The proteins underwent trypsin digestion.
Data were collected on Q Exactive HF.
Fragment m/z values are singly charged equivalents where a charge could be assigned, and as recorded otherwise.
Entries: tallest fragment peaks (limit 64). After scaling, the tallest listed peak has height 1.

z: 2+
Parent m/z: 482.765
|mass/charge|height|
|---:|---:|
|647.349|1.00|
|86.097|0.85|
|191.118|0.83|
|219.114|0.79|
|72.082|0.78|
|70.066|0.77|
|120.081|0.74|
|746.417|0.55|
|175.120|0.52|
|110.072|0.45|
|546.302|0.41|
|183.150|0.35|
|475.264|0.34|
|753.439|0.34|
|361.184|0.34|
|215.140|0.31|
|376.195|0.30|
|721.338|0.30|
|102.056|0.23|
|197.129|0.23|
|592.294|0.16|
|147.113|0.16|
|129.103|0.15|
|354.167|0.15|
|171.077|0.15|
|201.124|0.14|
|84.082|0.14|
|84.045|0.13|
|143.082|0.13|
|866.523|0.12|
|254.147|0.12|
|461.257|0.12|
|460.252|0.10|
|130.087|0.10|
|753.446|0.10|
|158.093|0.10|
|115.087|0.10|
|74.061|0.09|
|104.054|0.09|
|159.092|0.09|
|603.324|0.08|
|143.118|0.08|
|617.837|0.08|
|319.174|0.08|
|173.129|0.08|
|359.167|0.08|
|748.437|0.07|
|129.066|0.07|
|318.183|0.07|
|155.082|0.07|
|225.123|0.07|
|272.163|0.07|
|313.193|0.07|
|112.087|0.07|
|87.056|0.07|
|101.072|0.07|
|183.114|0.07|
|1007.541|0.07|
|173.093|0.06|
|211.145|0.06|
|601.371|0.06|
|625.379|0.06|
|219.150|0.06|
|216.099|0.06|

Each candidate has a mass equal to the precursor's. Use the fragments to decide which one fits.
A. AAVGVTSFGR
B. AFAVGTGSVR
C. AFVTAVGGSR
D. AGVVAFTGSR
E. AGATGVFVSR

Choice C (AFVTAVGGSR).

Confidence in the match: 0.99
Marked peaks: 647.349 [y7] | 191.118 [a2] | 219.114 [b2] | 72.082 [immonium V] | 120.081 [immonium F] | 746.417 [y8] | 175.120 [y1] | 546.302 [y6] | 475.264 [y5] | 376.195 [y4] | 201.124 [internal VT] | 158.093 [y1-NH3] | 74.061 [immonium T] | 319.174 [y3] | 173.129 [internal VT-CO] | 359.167 [y4-NH3] | 318.183 [b3] | 155.082 [internal TA-H2O] | 272.163 [internal VTA] | 112.087 [immonium R-NH3] | 183.114 [internal VT-H2O] | 173.093 [internal TA]